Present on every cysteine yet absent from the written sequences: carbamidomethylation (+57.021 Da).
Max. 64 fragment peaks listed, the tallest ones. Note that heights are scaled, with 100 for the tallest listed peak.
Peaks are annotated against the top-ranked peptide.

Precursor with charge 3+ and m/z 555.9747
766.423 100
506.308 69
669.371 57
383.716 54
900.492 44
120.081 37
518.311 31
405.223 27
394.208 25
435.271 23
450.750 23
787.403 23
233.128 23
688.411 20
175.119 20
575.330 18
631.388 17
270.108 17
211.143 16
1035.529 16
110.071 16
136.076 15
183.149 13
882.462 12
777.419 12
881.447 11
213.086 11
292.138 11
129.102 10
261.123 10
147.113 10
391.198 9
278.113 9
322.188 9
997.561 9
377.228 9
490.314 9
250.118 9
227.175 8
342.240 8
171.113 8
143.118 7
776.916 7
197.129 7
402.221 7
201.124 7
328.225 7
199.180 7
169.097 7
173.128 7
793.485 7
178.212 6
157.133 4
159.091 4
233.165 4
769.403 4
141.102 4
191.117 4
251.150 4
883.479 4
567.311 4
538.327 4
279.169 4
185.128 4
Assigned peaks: 175.12 y1 | 322.19 y2 | 435.27 y3 | 506.31 y4 | 669.37 y5 | 766.42 y6 | 383.72 y6^2 | 881.45 y7 | 1035.53 y9 | 776.92 y14^2 | 211.14 b2 | 405.22 b4 | 518.31 b5 | 631.39 b6 | 688.41 b7 | 900.49 b9 | 450.75 b9^2 | 183.15 a2 | 377.23 a4 | 490.31 a5 | 143.12 int(LG-CO) | 157.13 int(AL-CO) | 171.11 int(LG) | 185.13 int(AL) | 199.18 int(LL-CO) | 213.09 int(PD) | 227.18 int(LL) | 233.13 int(PY-CO) | 251.15 int(HL) | 261.12 int(PY) | 270.11 int(GPD) | 292.14 int(PGH) | 575.33 int(PGHLLG) | 110.07 H immonium | 120.08 F immonium | 136.08 Y immonium | 777.42 y14^2 M+1
Possible peptides: {"LPGHLLGPDPYALFR": 0.99}
Molecular formula: C80H120N20O19
Monoisotopic mass: 1664.9039 Da
Error: -1.0 ppm
Share of listed intensity explained: 79%
Stretches of unproven order: G3-H4

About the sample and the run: Spectra were acquired by HCD fragmentation; the instrument was Orbitrap Fusion ETD. Origin: chemical peptide synthesis.